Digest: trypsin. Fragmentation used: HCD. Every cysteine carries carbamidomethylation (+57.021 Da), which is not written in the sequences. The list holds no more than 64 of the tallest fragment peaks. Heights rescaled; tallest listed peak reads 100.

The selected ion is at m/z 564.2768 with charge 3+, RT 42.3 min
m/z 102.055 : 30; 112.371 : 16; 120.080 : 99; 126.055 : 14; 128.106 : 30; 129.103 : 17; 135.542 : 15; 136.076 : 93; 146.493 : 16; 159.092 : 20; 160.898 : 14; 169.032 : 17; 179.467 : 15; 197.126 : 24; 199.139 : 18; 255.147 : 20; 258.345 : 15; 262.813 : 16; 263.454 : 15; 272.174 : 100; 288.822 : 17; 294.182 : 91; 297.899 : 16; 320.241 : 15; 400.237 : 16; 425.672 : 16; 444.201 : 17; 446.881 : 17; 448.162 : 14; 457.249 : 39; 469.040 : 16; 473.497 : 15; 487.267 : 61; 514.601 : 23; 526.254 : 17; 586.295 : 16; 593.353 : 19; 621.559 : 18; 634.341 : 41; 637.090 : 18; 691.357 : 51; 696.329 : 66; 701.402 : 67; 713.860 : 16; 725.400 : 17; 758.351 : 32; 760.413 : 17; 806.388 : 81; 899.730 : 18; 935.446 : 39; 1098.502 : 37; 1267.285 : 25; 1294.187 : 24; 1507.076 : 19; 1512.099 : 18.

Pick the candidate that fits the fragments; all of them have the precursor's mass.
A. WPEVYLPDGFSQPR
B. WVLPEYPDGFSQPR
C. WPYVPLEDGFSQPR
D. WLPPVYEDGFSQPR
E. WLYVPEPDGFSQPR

D

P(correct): 99%
Peaks accounted for: 272.174: y2 | 120.080: immonium F | 136.076: immonium Y | 294.182: PPV internal | 806.388: y7 | 696.329: y12++ | 487.267: y4 | 691.357: y6 | 634.341: y5 | 457.249: PPVY internal | 935.446: y8 | 1098.502: y9 | 102.055: immonium E | 255.147: y2-NH3 | 159.092: immonium W | 593.353: b5 | 586.295: PPVYE internal | 400.237: y3